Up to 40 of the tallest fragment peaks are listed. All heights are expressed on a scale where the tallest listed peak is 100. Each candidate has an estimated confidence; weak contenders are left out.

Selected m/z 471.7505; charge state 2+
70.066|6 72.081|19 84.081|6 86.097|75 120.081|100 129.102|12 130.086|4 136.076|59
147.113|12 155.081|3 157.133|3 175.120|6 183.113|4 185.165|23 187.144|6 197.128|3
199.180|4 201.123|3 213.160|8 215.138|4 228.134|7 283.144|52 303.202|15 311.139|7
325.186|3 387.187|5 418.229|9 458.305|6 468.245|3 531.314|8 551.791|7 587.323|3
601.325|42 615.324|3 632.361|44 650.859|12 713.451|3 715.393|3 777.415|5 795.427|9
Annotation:
120.081 immonium F
86.097 immonium L/I
136.076 immonium Y
283.144 a2
632.361 y6
72.081 immonium V
303.202 y3
147.113 y1
129.102 y1-H2O
418.229 y4
795.427 y7
531.314 y5
311.139 b2
84.081 immonium K-NH3
187.144 int(TI-CO)
387.187 int(TIDG)
777.415 y7-H2O
130.086 y1-NH3
215.138 int(TI)
197.128 int(TI-H2O)
Hits:
1. FYTIDGVK (99%)
Modified residues: none | Calculated mass: 941.4858 Da | Bonds covered: 6 of 7 | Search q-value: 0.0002 | Precursor neutral mass: 941.486 Da | Order taken from the database: G6-V7

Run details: The protease here was trypsin.